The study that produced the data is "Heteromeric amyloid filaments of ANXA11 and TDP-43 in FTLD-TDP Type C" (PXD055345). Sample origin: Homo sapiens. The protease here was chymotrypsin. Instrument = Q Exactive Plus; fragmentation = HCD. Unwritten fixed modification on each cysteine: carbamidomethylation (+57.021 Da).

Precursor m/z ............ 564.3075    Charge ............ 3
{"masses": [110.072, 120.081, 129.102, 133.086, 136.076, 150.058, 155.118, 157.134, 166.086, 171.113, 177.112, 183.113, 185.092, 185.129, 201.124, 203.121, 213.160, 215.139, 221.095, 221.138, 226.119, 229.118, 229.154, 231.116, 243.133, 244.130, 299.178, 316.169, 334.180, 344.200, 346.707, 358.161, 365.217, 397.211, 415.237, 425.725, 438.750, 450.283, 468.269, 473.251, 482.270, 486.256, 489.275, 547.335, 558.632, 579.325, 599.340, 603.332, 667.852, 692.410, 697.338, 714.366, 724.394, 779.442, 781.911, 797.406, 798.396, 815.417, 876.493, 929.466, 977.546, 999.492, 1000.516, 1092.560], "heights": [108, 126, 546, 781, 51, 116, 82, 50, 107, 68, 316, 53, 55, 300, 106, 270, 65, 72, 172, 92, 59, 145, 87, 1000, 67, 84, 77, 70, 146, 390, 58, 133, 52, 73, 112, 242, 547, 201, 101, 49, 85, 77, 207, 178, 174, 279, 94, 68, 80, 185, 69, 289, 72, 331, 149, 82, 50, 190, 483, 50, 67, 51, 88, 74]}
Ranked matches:
1) KDLELDTPSIEKRF 0.99
Modified residues: none
Calculated mass: 1689.8938 Da
Precursor error: +4.1 ppm
Intensity explained: 41%
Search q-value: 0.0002
Protein: Ryanodine receptor 2 (RYR2, Q92736)
Measured neutral mass: 1689.901 Da
Residues the ladder does not order: K12-R13
Marked peaks: 438.75 -> y7^2, 876.49 -> y7, 779.44 -> y6, 714.37 -> b6, 579.33 -> y4, 489.28 -> y8^2, 450.28 -> y3, 815.42 -> b7, 692.41 -> y5, 558.63 -> precursor-NH3^3, 781.91 -> y13^2, 358.16 -> int DLE, 120.08 -> imm(F), 166.09 -> y1, 599.34 -> b5, 244.13 -> b2, 797.41 -> b7-H2O, 667.85 -> y11^2, 486.26 -> b4, 1092.56 -> y9, 724.39 -> y12^2, 697.34 -> b6-NH3, 603.33 -> y10^2, 977.55 -> y8, 226.12 -> b2-H2O, 346.71 -> y5^2, 999.49 -> b9, 798.40 -> b7-NH3